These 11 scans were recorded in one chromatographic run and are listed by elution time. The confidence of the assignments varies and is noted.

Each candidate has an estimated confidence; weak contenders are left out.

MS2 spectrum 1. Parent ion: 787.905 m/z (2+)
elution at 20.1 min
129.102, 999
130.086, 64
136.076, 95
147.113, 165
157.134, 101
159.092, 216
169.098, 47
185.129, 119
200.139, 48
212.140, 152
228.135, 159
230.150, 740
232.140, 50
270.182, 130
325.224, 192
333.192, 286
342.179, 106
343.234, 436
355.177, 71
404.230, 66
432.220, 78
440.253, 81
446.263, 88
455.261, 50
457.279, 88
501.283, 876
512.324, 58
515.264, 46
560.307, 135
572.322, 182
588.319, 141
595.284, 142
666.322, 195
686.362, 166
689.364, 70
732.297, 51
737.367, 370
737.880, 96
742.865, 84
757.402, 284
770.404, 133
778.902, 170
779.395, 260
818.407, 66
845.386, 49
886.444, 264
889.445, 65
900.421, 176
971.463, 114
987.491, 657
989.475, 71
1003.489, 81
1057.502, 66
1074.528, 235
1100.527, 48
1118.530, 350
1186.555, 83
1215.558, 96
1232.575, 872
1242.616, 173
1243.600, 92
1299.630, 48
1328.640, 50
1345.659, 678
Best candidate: TKINMTEANAPAWK (prob. 99%)
Modifications: none
Formula: C69H111N19O21S
Explained intensity: 78%
Backbone bonds with an ion: 12 of 13
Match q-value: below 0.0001
Organism: Methanococcus maripaludis
Residues whose order the peaks leave open: T1-K2
Matched peaks:
m/z 147.113: y1
m/z 333.192: y2
m/z 404.230: y3
m/z 501.283: y4
m/z 572.322: y5
m/z 686.362: y6
m/z 757.402: y7
m/z 886.444: y8
m/z 987.491: y9
m/z 1118.530: y10
m/z 1232.575: y11
m/z 1345.659: y12
m/z 230.150: b2
m/z 343.234: b3
m/z 457.279: b4
m/z 588.319: b5
m/z 689.364: b6
m/z 818.407: b7
m/z 889.445: b8
m/z 1003.489: b9
m/z 1074.528: b10
m/z 1242.616: b12
m/z 129.102: y1-H2O
m/z 130.086: y1-NH3
m/z 1100.527: y10-H2O
m/z 1215.558: y11-NH3
m/z 1328.640: y12-NH3
m/z 212.140: b2-H2O
m/z 325.224: b3-H2O
m/z 440.253: b4-NH3
m/z 1057.502: b10-NH3
m/z 778.902: precursor-H2O^2
m/z 779.395: precursor-NH3^2
m/z 169.098: int. AP
m/z 200.139: int. IN-CO
m/z 228.135: int. IN
m/z 355.177: int. PAW
m/z 159.092: imm(W)
Further peaks fit a co-eluting peptide: LAGNGQGEGKTRDDHSKVISQAYAAYAEGR (4+), giving b2 185.129, y2 232.140, y4 432.220, y5 595.284, y6 666.322, y8 900.421, y9 971.463, y11 1186.555, y12 1299.630

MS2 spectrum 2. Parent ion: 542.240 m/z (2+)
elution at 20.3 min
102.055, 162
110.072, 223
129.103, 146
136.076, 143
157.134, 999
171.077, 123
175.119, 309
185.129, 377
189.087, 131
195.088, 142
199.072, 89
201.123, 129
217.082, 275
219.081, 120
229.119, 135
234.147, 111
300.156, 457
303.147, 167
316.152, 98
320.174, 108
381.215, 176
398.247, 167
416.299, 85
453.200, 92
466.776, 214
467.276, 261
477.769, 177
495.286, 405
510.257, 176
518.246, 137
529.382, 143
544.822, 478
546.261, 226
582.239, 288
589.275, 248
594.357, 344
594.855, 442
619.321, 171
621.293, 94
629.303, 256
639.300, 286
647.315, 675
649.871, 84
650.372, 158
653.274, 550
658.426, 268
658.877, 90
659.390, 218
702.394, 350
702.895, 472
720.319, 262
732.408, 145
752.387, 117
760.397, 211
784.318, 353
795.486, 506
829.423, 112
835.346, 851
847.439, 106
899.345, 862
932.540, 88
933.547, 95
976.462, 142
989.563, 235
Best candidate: ALDMAEM(ox)MR (prob. 50%); or ALDMAEMM(ox)R (prob. 45%)
Organism: Methanococcus maripaludis
Matched peaks (first sequence):
m/z 175.119: y1
m/z 453.200: y3
m/z 582.239: y4
m/z 653.274: y5
m/z 784.318: y6
m/z 899.345: y7
m/z 185.129: b2
m/z 300.156: b3
m/z 589.275: y5-CH4SO
m/z 720.319: y6-CH4SO
m/z 835.346: y7-CH4SO
m/z 157.134: a2
m/z 102.055: imm(E)
Further peaks fit a co-eluting peptide: YRPETLSEVVGHHEIIKR (4+), giving b2 320.174, y3 416.299, y4 529.382, b5 647.315, y5 658.426, b6 760.397, y6 795.486, y7 932.540, y8 989.563

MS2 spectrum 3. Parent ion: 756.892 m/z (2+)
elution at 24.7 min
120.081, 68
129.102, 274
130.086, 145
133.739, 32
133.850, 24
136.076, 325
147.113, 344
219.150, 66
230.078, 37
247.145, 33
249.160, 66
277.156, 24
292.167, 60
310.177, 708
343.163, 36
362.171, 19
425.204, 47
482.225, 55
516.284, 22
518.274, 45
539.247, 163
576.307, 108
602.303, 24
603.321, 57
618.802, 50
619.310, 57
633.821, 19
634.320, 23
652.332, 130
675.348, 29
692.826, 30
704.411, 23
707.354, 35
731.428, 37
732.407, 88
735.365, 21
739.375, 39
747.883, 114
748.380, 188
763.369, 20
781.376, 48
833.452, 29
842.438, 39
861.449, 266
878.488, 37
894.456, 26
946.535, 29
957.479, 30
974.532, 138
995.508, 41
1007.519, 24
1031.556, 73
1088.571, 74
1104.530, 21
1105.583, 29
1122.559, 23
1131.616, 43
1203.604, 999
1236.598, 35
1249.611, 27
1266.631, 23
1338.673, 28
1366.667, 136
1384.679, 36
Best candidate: VFDRTLELGGDYK (prob. 99%)
Modifications: none
Formula: C68H105N17O22
Explained intensity: 87%
Backbone bonds with an ion: 12 of 12
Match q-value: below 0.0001
Organism: Methanococcus maripaludis
Residues whose order the peaks leave open: none
Matched peaks:
m/z 147.113: y1
m/z 310.177: y2
m/z 425.204: y3
m/z 482.225: y4
m/z 539.247: y5
m/z 652.332: y6
m/z 781.376: y7
m/z 894.456: y8
m/z 995.508: y9
m/z 576.307: y10^2
m/z 1266.631: y11
m/z 633.821: y11^2
m/z 707.354: y12^2
m/z 247.145: b2
m/z 362.171: b3
m/z 518.274: b4
m/z 732.407: b6
m/z 861.449: b7
m/z 974.532: b8
m/z 1031.556: b9
m/z 516.284: b9^2
m/z 1088.571: b10
m/z 1203.604: b11
m/z 602.303: b11^2
m/z 1366.667: b12
m/z 129.102: y1-H2O
m/z 130.086: y1-NH3
m/z 292.167: y2-H2O
m/z 634.320: y6-H2O
m/z 763.369: y7-H2O
m/z 1249.611: y11-NH3
m/z 219.150: a2
m/z 704.411: a6
m/z 833.452: a7
m/z 946.535: a8
m/z 1338.673: a12
m/z 747.883: precursor-H2O^2
m/z 748.380: precursor-NH3^2
m/z 230.078: int. GGD
m/z 343.163: int. LGGD
m/z 120.081: imm(F)
m/z 136.076: imm(Y)

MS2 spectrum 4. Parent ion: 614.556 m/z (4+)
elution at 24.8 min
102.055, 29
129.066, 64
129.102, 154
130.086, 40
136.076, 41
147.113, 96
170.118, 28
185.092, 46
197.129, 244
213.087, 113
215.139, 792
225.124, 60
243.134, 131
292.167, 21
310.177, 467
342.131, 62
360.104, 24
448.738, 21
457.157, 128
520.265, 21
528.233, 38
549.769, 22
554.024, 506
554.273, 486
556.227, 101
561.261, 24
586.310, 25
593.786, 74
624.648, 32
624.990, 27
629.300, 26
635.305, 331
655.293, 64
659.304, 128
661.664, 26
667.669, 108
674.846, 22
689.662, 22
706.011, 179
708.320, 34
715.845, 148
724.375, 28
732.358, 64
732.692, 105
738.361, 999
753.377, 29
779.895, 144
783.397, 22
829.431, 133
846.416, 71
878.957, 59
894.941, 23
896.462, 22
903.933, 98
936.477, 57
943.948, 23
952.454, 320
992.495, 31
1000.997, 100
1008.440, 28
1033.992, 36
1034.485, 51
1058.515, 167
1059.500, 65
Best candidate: EIPDEDVVKIMGHRQPGEDYK (prob. 99%)
Modifications: none
Formula: C106H167N29O36S
Explained intensity: 76%
Backbone bonds with an ion: 14 of 20
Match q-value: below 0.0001
Organism: Methanococcus maripaludis
Residues whose order the peaks leave open: E1-I2, G12-H13, R14-Q15, P16-D19
Matched peaks:
m/z 147.113: y1
m/z 310.177: y2
m/z 708.320: y6
m/z 593.786: y10^2
m/z 659.304: y11^2
m/z 715.845: y12^2
m/z 779.895: y13^2
m/z 520.265: y13^3
m/z 829.431: y14^2
m/z 878.957: y15^2
m/z 586.310: y15^3
m/z 936.477: y16^2
m/z 624.648: y16^3
m/z 1000.997: y17^2
m/z 667.669: y17^3
m/z 1058.515: y18^2
m/z 706.011: y18^3
m/z 738.361: y19^3
m/z 554.024: y19^4
m/z 243.134: b2
m/z 732.358: b13^2
m/z 129.102: y1-H2O
m/z 130.086: y1-NH3
m/z 292.167: y2-H2O
m/z 225.124: b2-H2O
m/z 102.055: a1
m/z 215.139: a2
m/z 185.092: int. PD-CO
m/z 213.087: int. PD
m/z 342.131: int. PDE
m/z 360.104: int. DED
m/z 457.157: int. PDED
m/z 556.227: int. PDEDV
m/z 655.293: int. PDEDVV
m/z 136.076: imm(Y)
m/z 554.273: y19^4+i

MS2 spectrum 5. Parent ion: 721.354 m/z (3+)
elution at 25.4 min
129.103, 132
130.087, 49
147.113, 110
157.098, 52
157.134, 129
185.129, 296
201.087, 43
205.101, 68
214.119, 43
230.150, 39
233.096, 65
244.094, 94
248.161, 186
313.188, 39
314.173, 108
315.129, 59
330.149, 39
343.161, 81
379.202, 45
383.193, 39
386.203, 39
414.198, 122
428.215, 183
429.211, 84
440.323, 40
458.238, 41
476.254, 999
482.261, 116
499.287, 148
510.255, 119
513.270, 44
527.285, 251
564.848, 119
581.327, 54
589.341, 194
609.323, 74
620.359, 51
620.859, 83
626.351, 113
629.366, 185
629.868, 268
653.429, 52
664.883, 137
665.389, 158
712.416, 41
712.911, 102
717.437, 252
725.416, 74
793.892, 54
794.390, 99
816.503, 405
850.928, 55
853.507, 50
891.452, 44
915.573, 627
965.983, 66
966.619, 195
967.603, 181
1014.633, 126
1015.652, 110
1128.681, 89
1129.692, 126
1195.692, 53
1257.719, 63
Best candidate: TMMVIHAMENLSEDKKER (prob. 60%)
Matched peaks:
m/z 891.452: y7
m/z 793.892: y13^2
m/z 233.096: b2
m/z 205.101: a2
m/z 794.390: y13^2+i
Further peaks fit a co-eluting peptide: LAENVVVKIPMTK (2+), giving y1 147.113, b2 185.129, y2 248.161, b3 314.173, y3 379.202, b4 428.215, y4 476.254, b5 527.285, y5 589.341, b6 626.351, y6 717.437, b7 725.416, y7 816.503, y8 915.573, y9 1014.633, y10 1128.681, y11 1257.719

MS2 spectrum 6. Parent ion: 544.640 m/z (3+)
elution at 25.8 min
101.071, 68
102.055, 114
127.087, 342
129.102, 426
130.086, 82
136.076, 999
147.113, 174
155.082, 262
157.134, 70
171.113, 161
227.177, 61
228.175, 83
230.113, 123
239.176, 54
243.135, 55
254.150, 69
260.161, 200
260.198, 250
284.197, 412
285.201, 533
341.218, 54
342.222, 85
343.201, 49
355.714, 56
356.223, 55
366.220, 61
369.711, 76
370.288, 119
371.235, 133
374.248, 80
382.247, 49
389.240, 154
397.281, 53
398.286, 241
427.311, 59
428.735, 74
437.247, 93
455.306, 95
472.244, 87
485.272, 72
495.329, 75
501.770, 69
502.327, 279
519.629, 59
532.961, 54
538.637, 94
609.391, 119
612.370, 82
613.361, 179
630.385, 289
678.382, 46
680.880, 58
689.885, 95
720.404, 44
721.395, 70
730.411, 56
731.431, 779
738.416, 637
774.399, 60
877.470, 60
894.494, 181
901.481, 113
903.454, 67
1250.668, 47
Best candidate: GPVKINEYTQIELK (prob. 99%)
Modifications: none
Formula: C74H122N18O23
Explained intensity: 69%
Backbone bonds with an ion: 11 of 13
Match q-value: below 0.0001
Organism: Methanococcus maripaludis
Residues whose order the peaks leave open: G1-P2, N6-E7
Matched peaks:
m/z 147.113: y1
m/z 260.198: y2
m/z 389.240: y3
m/z 502.327: y4
m/z 630.385: y5
m/z 731.431: y6
m/z 366.220: y6^2
m/z 894.494: y7
m/z 1250.668: y10
m/z 689.885: y11^2
m/z 155.082: b2
m/z 254.150: b3
m/z 382.247: b4
m/z 495.329: b5
m/z 738.416: b7
m/z 369.711: b7^2
m/z 901.481: b8
m/z 501.770: b9^2
m/z 129.102: y1-H2O
m/z 130.086: y1-NH3
m/z 371.235: y3-H2O
m/z 612.370: y5-H2O
m/z 613.361: y5-NH3
m/z 877.470: y7-NH3
m/z 680.880: y11-H2O^2
m/z 730.411: y12-H2O^2
m/z 720.404: b7-H2O
m/z 721.395: b7-NH3
m/z 127.087: a2
m/z 538.637: precursor-H2O^3
m/z 230.113: int. TQ
m/z 243.135: int. IE
m/z 343.201: int. TQI
m/z 472.244: int. TQIE
m/z 485.272: int. KINE
m/z 101.071: imm(Q)
m/z 102.055: imm(E)
m/z 136.076: imm(Y)

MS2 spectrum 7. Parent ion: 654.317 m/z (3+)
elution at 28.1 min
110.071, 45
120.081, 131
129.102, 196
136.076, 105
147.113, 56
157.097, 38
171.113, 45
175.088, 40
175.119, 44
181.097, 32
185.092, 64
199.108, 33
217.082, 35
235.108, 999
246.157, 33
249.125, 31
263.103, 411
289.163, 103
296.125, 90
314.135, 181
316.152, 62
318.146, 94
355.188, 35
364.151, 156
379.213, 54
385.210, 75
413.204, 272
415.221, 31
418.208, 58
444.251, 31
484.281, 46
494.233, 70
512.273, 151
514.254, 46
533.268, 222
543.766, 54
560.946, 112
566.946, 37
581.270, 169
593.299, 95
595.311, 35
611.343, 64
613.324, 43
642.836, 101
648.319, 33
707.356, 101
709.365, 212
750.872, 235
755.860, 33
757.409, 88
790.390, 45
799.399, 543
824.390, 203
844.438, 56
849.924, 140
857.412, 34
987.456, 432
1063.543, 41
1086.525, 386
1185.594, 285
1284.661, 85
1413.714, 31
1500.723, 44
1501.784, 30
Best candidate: DFTPSEVVVYDKYENR (prob. 99%)
Modifications: none
Formula: C88H129N21O30
Explained intensity: 84%
Backbone bonds with an ion: 14 of 15
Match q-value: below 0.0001
Organism: Methanococcus maripaludis
Residues whose order the peaks leave open: D1-F2
Matched peaks:
m/z 175.119: y1
m/z 289.163: y2
m/z 418.208: y3
m/z 581.270: y4
m/z 709.365: y5
m/z 355.188: y5^2
m/z 824.390: y6
m/z 987.456: y7
m/z 494.233: y7^2
m/z 1086.525: y8
m/z 543.766: y8^2
m/z 1185.594: y9
m/z 593.299: y9^2
m/z 1284.661: y10
m/z 642.836: y10^2
m/z 1413.714: y11
m/z 707.356: y11^2
m/z 750.872: y12^2
m/z 799.399: y13^2
m/z 533.268: y13^3
m/z 849.924: y14^2
m/z 263.103: b2
m/z 364.151: b3
m/z 790.390: y13-H2O^2
m/z 857.412: b8-H2O
m/z 235.108: a2
m/z 648.319: precursor-H2O^3
m/z 157.097: int. PS-CO
m/z 171.113: int. TP-CO
m/z 181.097: int. TP-H2O
m/z 185.092: int. PS
m/z 199.108: int. TP
m/z 217.082: int. SE
m/z 249.125: int. FT
m/z 296.125: int. PSE-H2O
m/z 314.135: int. PSE
m/z 316.152: int. SEV
m/z 413.204: int. PSEV
m/z 415.221: int. SEVV
m/z 512.273: int. PSEVV
m/z 611.343: int. PSEVVV
m/z 120.081: imm(F)
m/z 136.076: imm(Y)

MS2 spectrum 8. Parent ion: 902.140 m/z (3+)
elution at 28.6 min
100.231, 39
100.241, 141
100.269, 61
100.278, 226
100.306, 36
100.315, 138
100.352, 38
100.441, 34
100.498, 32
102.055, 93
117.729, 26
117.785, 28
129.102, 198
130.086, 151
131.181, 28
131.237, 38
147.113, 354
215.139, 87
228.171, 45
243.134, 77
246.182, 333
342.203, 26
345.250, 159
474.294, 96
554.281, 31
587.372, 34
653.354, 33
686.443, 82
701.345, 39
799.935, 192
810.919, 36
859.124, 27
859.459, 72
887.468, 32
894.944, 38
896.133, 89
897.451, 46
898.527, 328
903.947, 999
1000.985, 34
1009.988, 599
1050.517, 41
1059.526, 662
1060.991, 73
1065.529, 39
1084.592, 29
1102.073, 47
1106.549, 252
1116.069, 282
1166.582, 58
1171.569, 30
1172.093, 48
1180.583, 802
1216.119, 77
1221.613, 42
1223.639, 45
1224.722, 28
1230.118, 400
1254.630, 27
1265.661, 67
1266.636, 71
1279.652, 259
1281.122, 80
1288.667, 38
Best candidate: EITTIYRNDGVAMRADPDVIEVVK (prob. 90%)
Modifications: none
Formula: C117H194N32O39S
Explained intensity: 81%
Backbone bonds with an ion: 11 of 23
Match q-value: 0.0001
Organism: Methanococcus maripaludis
Residues whose order the peaks leave open: T3-D9, G10-R14, A15-D16, P17-D18
Matched peaks:
m/z 147.113: y1
m/z 246.182: y2
m/z 345.250: y3
m/z 474.294: y4
m/z 587.372: y5
m/z 686.443: y6
m/z 898.527: y8
m/z 1084.592: y10
m/z 799.935: y15^2
m/z 859.124: y23^3
m/z 243.134: b2
m/z 1106.549: b9
m/z 810.919: b14^2
m/z 903.947: b16^2
m/z 1009.988: b18^2
m/z 1059.526: b19^2
m/z 1116.069: b20^2
m/z 1180.583: b21^2
m/z 1230.118: b22^2
m/z 1279.652: b23^2
m/z 129.102: y1-H2O
m/z 130.086: y1-NH3
m/z 228.171: y2-H2O
m/z 1065.529: y19-NH3^2
m/z 894.944: b16-H2O^2
m/z 1000.985: b18-H2O^2
m/z 1050.517: b19-H2O^2
m/z 1171.569: b21-H2O^2
m/z 1221.613: b22-NH3^2
m/z 102.055: a1
m/z 215.139: a2
m/z 896.133: precursor-H2O^3
m/z 342.203: int. VIE
m/z 554.281: int. PDVIE
m/z 653.354: int. PDVIEV
m/z 859.459: y23^3+i

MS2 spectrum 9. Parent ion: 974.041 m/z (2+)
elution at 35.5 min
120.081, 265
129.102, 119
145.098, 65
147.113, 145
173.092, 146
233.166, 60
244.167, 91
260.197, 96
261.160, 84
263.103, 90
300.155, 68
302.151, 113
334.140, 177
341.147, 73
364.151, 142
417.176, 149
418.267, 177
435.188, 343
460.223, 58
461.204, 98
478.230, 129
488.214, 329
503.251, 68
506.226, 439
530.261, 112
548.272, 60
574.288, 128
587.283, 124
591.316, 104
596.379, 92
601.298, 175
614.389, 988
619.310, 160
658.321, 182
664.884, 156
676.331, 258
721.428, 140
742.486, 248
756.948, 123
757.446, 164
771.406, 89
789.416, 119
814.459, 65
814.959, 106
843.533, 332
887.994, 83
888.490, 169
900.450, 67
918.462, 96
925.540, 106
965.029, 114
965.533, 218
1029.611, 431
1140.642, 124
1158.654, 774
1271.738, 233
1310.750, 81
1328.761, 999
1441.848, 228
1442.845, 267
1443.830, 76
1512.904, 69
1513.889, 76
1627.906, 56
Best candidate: ATFDALGIEWTKPVGTIK (prob. 99%)
Modifications: none
Formula: C91H143N21O26
Explained intensity: 90%
Backbone bonds with an ion: 14 of 17
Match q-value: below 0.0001
Organism: Methanococcus maripaludis
Residues whose order the peaks leave open: A1-T2, P13-V14, G15-T16
Matched peaks:
m/z 147.113: y1
m/z 260.197: y2
m/z 418.267: y4
m/z 614.389: y6
m/z 742.486: y7
m/z 843.533: y8
m/z 1029.611: y9
m/z 1158.654: y10
m/z 1271.738: y11
m/z 1328.761: y12
m/z 664.884: y12^2
m/z 1441.848: y13
m/z 721.428: y13^2
m/z 756.948: y14^2
m/z 1627.906: y15
m/z 814.459: y15^2
m/z 887.994: y16^2
m/z 173.092: b2
m/z 435.188: b4
m/z 506.226: b5
m/z 619.310: b6
m/z 676.331: b7
m/z 789.416: b8
m/z 918.462: b9
m/z 129.102: y1-H2O
m/z 596.379: y6-H2O
m/z 1140.642: y10-H2O
m/z 1310.750: y12-H2O
m/z 302.151: b3-H2O
m/z 417.176: b4-H2O
m/z 488.214: b5-H2O
m/z 601.298: b6-H2O
m/z 658.321: b7-H2O
m/z 771.406: b8-H2O
m/z 900.450: b9-H2O
m/z 145.098: a2
m/z 478.230: a5
m/z 591.316: a6
m/z 965.029: precursor-H2O^2
m/z 263.103: int. FD
m/z 300.155: int. DAL
m/z 334.140: int. FDA
m/z 364.151: int. TFD
m/z 530.261: int. IEWT
m/z 120.081: imm(F)
m/z 757.446: y14^2+i
m/z 814.959: y15^2+i
m/z 888.490: y16^2+i
m/z 965.533: precursor-H2O^2+i
m/z 1442.845: y13+i

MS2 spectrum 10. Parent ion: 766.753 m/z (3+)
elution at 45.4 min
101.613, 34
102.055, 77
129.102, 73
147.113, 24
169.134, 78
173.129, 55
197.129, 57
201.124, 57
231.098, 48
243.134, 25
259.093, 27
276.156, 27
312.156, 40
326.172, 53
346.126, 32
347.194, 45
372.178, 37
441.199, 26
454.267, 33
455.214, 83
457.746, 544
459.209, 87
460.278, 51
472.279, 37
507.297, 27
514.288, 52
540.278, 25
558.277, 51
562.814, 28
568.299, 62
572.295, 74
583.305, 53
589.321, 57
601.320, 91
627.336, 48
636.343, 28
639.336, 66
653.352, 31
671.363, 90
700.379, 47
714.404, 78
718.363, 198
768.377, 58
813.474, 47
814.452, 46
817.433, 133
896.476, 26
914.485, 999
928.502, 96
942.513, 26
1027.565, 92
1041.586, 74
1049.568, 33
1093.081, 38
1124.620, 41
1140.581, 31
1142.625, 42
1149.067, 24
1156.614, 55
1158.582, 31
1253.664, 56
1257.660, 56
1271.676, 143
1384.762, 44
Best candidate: LSEELVKELTELPVEELAEK (prob. 99%)
Modifications: none
Formula: C102H172N22O37
Explained intensity: 87%
Backbone bonds with an ion: 17 of 19
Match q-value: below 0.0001
Organism: Methanococcus maripaludis
Residues whose order the peaks leave open: K7-E8
Matched peaks:
m/z 147.113: y1
m/z 276.156: y2
m/z 347.194: y3
m/z 460.278: y4
m/z 589.321: y5
m/z 718.363: y6
m/z 817.433: y7
m/z 914.485: y8
m/z 457.746: y8^2
m/z 1027.565: y9
m/z 514.288: y9^2
m/z 1156.614: y10
m/z 1257.660: y11
m/z 814.452: y14^2
m/z 1049.568: y18^2
m/z 1093.081: y19^2
m/z 201.124: b2
m/z 459.209: b4
m/z 572.295: b5
m/z 671.363: b6
m/z 928.502: b8
m/z 1041.586: b9
m/z 1142.625: b10
m/z 1271.676: b11
m/z 636.343: b11^2
m/z 1384.762: b12
m/z 129.102: y1-H2O
m/z 896.476: y8-H2O
m/z 312.156: b3-H2O
m/z 441.199: b4-H2O
m/z 653.352: b6-H2O
m/z 1124.620: b10-H2O
m/z 562.814: b10-H2O^2
m/z 1253.664: b11-H2O
m/z 627.336: b11-H2O^2
m/z 173.129: a2
m/z 169.134: int. PV-CO
m/z 197.129: int. PV
m/z 231.098: int. TE
m/z 243.134: int. EL
m/z 259.093: int. EE
m/z 326.172: int. PVE
m/z 346.126: int. SEE
m/z 372.178: int. EEL
m/z 455.214: int. PVEE
m/z 472.279: int. KELT
m/z 568.299: int. PVEEL
m/z 639.336: int. PVEELA
m/z 102.055: imm(E)

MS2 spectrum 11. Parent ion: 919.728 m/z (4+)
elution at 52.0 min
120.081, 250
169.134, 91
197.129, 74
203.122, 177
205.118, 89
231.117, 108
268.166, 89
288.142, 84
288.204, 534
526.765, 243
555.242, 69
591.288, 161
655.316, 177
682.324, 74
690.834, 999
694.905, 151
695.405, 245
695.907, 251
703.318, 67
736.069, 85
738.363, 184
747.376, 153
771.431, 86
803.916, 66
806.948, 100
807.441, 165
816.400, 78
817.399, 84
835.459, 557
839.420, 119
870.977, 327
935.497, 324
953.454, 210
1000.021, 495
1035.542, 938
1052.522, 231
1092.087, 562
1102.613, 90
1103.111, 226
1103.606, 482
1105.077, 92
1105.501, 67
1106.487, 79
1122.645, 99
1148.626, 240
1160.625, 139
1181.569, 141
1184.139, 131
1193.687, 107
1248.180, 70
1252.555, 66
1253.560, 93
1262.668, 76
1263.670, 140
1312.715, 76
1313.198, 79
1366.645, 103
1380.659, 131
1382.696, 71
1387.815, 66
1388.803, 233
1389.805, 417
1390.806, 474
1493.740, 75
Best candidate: HGVVMDVTNVEQALIAEEAGATAVMALERVPADIR (prob. 90%)
Modifications: none
Formula: C157H263N45O52S2
Explained intensity: 62%
Backbone bonds with an ion: 16 of 34
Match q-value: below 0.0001
Organism: Methanococcus maripaludis
Residues whose order the peaks leave open: H1-V7, T22-D33, I34-R35
Matched peaks:
m/z 288.204: y2
m/z 771.431: y14^2
m/z 806.948: y15^2
m/z 835.459: y16^2
m/z 870.977: y17^2
m/z 935.497: y18^2
m/z 1000.021: y19^2
m/z 1035.542: y20^2
m/z 1092.087: y21^2
m/z 1148.626: y22^2
m/z 1184.139: y23^2
m/z 1248.180: y24^2
m/z 738.363: b7
m/z 839.420: b8
m/z 953.454: b9
m/z 1052.522: b10
m/z 526.765: b10^2
m/z 1181.569: b11
m/z 591.288: b11^2
m/z 655.316: b12^2
m/z 1380.659: b13
m/z 690.834: b13^2
m/z 1493.740: b14
m/z 747.376: b14^2
m/z 803.916: b15^2
m/z 682.324: b13-NH3^2
m/z 169.134: int. VP-CO
m/z 197.129: int. VP
m/z 203.122: int. VM-CO
m/z 231.117: int. VM
m/z 268.166: int. VPA

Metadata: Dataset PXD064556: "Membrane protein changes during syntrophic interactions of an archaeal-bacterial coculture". The study covers Nitratidesulfovibrio vulgaris str. Hildenborough and Methanococcus maripaludis S2. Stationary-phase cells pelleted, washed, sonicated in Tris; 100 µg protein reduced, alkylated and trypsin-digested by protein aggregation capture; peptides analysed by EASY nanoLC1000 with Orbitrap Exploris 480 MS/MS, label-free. The sample: treatment: monoculture; material: whole cells; medium: CCMA medium, anaerobic, 37 °C; time: stationary phase. Protease used: trypsin. Tandem mass spectra were obtained on Orbitrap Exploris 480 by means of HCD fragmentation.